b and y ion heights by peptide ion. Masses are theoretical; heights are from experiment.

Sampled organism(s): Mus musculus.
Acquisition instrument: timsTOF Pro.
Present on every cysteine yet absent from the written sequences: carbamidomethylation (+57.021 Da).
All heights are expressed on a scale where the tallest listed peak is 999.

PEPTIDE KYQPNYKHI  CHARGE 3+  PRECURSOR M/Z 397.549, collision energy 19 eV
337.685 192 y(5) 2+
386.211 467 y(6) 2+
397.256 262 y(3)
397.695 86 b(6) 2+
420.224 999 b(3)
450.240 258 y(7) 2+
517.277 94 b(4)
530.272 782 b(8) 2+
531.772 802 y(8) 2+
560.319 401 y(4)
631.320 450 b(5)
674.362 172 y(5)
771.415 708 y(6)
794.383 242 b(6)
922.478 315 b(7)

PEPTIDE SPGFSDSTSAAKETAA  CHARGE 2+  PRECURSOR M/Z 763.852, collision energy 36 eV
389.182 709 b(4)
391.182 589 y(4)
476.214 759 b(5)
519.277 999 y(5)
590.314 280 y(6)
591.241 969 b(6)
661.352 310 y(7)
678.273 110 b(7)
748.384 529 y(8)
779.321 190 b(8)
849.431 310 y(9)
866.353 549 b(9)
936.463 480 y(10)
937.390 529 b(10)
1051.490 400 y(11)

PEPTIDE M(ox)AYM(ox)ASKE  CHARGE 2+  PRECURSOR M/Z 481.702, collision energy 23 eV
363.187 579 y(3)
382.143 515 b(3)
434.225 999 y(4)
529.179 526 b(4)
581.260 294 y(5)
600.216 389 b(5)
687.248 547 b(6)
744.323 652 y(6)
815.343 421 b(7)
815.360 641 y(7)

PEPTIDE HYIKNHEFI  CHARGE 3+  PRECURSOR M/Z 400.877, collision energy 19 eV
301.130 529 b(2)
397.209 654 b(6) 2+
414.214 221 b(3)
450.751 324 y(7) 2+
461.730 286 b(7) 2+
532.282 513 y(8) 2+
535.264 999 b(8) 2+
542.309 259 b(4)
545.272 464 y(4)
656.352 529 b(5)
659.315 340 y(5)
787.410 216 y(6)
922.453 189 b(7)

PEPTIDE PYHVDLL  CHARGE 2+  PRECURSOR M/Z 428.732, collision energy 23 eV
360.213 120 y(3)
398.182 326 b(3)
459.281 191 y(4)
497.251 257 b(4)
596.340 174 y(5)
612.278 999 b(5)
725.362 440 b(6)
759.404 66 y(6)

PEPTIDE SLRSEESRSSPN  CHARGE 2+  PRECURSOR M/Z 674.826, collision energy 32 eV
357.224 421 b(3)
404.178 515 y(4)
560.279 999 y(5)
573.299 258 b(5)
647.311 312 y(6)
702.342 687 b(6)
776.353 578 y(7)
789.374 101 b(7)
905.396 437 y(8)
992.428 788 y(9)

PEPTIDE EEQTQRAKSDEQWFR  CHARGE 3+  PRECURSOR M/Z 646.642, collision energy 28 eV
387.151 299 b(3)
484.217 223 y(7) 2+
486.249 358 b(8) 2+
508.267 223 y(3)
529.765 518 b(9) 2+
548.265 525 y(8) 2+
583.783 287 y(9) 2+
587.278 482 b(10) 2+
636.325 466 y(4)
651.800 330 b(11) 2+
661.834 88 y(10) 2+
715.829 179 b(12) 2+
725.863 326 y(11) 2+
765.368 454 y(5)
776.387 613 y(12) 2+
808.869 211 b(13) 2+
840.416 999 y(13) 2+
843.396 215 b(7)
880.395 243 y(6)
882.403 295 b(14) 2+
904.937 402 y(14) 2+
967.427 394 y(7)
971.490 155 b(8)
1095.522 36 y(8)